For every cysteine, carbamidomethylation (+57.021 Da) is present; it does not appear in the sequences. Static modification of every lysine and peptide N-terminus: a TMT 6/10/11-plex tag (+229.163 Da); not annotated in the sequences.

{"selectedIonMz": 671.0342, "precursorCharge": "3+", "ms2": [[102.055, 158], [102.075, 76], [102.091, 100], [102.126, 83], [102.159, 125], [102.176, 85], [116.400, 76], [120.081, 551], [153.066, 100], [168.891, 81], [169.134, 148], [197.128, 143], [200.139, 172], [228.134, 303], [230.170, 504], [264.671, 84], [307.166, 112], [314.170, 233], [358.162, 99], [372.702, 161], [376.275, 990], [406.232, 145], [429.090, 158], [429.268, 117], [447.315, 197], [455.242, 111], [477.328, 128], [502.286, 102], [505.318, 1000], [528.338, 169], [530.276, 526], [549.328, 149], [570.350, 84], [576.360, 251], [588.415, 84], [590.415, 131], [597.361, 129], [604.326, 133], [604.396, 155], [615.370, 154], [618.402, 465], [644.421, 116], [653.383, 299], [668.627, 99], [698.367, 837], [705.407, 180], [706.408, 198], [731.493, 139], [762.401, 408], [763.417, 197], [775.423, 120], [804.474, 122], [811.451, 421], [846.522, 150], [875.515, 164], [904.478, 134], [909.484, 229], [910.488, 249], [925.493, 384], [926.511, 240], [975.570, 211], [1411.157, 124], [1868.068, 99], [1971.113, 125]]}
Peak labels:
376.275  y1
120.081  imm. F
230.170  tag ion
762.401  b5
576.360  y3
910.488  b6 isotope
909.484  b6
447.315  y2
705.407  y4
528.338  b3
875.515  y6
102.055  imm. E
615.370  b4
597.361  b4-H2O
804.474  y5
429.268  b2
502.286  y7++
358.162  int. VEE
Interpretation: QAVSM[+15.9949]FVQAVEEAK (firm)
PTMs: oxidation on M5 | Monoisotopic mass: 2010.0862 Da | Error: -2.7 ppm | Cleavages seen: 12 of 13 | From protein: Alpha-aminoadipic semialdehyde dehydrogenase (Aldh7a1, Q64057) | Location: 376-389 | Observed mass: 2010.081 Da | Order taken from the database: Q1-A2

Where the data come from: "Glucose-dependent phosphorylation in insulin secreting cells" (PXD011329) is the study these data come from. Organism(s): Rattus norvegicus. Sample details: strain: INS-1E; material: cell lysate; medium: Krebs-Ringer bicarbonate HEPES buffer; multiplexed conditions: high glucose 16.7 mM and low glucose 2.5 mM at 5, 30 and 60 min. The proteins were cleaved with trypsin. Spectra from LTQ Orbitrap Elite.